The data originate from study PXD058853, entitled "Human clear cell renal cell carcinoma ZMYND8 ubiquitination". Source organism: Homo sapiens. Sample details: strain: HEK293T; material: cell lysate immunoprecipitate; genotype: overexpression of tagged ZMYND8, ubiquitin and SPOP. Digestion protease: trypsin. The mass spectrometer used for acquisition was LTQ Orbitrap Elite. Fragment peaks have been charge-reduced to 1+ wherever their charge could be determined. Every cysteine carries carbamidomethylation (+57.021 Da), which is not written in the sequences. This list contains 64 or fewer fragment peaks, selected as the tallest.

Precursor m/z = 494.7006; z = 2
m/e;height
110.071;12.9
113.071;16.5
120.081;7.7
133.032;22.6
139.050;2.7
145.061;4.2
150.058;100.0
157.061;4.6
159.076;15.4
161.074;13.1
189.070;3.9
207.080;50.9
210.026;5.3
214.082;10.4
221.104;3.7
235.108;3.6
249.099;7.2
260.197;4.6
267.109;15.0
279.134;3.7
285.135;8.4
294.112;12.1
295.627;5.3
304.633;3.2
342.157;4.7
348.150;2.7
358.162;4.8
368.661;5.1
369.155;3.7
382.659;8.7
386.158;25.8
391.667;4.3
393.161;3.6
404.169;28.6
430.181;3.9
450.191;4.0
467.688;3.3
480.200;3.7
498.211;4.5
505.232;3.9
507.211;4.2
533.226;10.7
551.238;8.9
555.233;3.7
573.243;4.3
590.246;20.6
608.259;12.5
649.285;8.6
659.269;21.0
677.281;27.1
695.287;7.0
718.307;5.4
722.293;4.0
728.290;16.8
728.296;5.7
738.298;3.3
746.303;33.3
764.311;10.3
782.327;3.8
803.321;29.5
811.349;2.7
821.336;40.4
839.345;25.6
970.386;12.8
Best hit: EHHFGSSGM
How sure: 99%
Monoisotopic mass: 987.3869 Da | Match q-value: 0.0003 | Protein match: Thyroid hormone receptor-associated protein 3 (THRAP3, Q9Y2W1) | Residues: 640-648 | Organism: Homo sapiens | Observed mass: 987.387 Da | Cleavage: one end was not made by the enzyme
Ions assigned: 110.071 -> H immonium, 120.081 -> F immonium, 145.061 -> internal-GS, 150.058 -> y1, 189.070 -> y2-H2O, 207.080 -> y2, 249.099 -> b2-H2O, 267.109 -> b2, 285.135 -> internal-HF, 294.112 -> y3, 295.627 -> b5-H2O++, 304.633 -> b5++, 342.157 -> internal-HFG, 348.150 -> b6++, 382.659 -> b7-H2O++, 386.158 -> b3-H2O, 391.667 -> b7++, 404.169 -> b3, 430.181 -> y8++, 533.226 -> b4-H2O, 551.238 -> b4, 590.246 -> b5-H2O, 608.259 -> b5, 677.281 -> b6-H2O, 695.287 -> b6, 722.293 -> y7, 764.311 -> b7-H2O, 782.327 -> b7, 811.349 -> a8, 821.336 -> b8-H2O, 839.345 -> b8